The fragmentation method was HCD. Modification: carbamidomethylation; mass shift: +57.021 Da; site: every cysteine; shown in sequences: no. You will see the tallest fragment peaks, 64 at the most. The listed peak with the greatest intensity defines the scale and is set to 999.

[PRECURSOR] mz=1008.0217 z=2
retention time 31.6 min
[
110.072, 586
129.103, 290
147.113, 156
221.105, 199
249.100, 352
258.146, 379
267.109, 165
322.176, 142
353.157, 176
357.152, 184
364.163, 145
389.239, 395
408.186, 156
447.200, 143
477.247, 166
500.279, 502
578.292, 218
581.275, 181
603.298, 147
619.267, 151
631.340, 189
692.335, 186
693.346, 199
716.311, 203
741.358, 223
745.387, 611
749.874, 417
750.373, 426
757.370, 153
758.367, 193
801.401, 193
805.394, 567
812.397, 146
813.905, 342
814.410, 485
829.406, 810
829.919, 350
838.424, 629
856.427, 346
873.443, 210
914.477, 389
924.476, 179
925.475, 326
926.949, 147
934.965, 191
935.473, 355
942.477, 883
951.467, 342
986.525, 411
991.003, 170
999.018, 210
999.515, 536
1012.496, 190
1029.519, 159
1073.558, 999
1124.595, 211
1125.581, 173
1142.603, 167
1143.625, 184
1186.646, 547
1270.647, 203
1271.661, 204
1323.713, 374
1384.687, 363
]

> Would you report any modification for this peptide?
The answer is no.

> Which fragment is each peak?
147.113,y1 +K
389.239,y3 +LE
631.340,y5 +NQ
745.387,y6 +N
873.443,y7 +Q
986.525,y8 +L
1073.558,y9 +S
1186.646,y10 +L
1323.713,y11 +H
838.424,y14++ +HTN
951.467,y16++ +PE
477.247,b4
578.292,b5 +T
692.335,b6 +N
829.406,b7 +H
942.477,b8 +L
1029.519,b9 +S
1142.603,b10 +L
1270.647,b11 +Q
1384.687,b12 +N
749.874,b13++ +N
813.905,b14++ +Q
934.965,b16++ +LE
129.103,y1-H2O
258.146,y2-H2O
500.279,y4-NH3
856.427,y7-NH3
829.919,y14-NH3++
322.176,b3-H2O
924.476,b8-H2O
1012.496,b9-NH3
1124.595,b10-H2O
1125.581,b10-NH3
741.358,b13-NH3++
805.394,b14-NH3++
801.401,a7
999.018,precursor-H2O++
999.515,precursor-NH3++
249.100,int(EH-H2O)
267.109,int(EH)
353.157,int(HTN)
357.152,int(QNN)
364.163,int(PEH)
716.311,int(PEHTNH)
110.072,imm(H)
750.373,b13++ isotope
814.410,b14++ isotope
935.473,b16++ isotope
1271.661,b11 isotope

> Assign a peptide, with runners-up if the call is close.
- LPEHTNHLSLQNNQLEK, probability 99%

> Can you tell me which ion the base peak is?
The peak at m/z 1073.558 is y9: the last 9 residues (SLQNNQLEK), charge 1+.

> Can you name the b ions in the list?
b4, b5, b6, b7, b8, b9, b10, b11, b12, b13, b14 and b16.

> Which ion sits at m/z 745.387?
The peak at m/z 745.387 comes from y6, that is, the last 6 residues (NNQLEK), charge 1+.

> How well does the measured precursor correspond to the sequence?
Theory gives m/z 1008.0189; the error is then +2.8 ppm.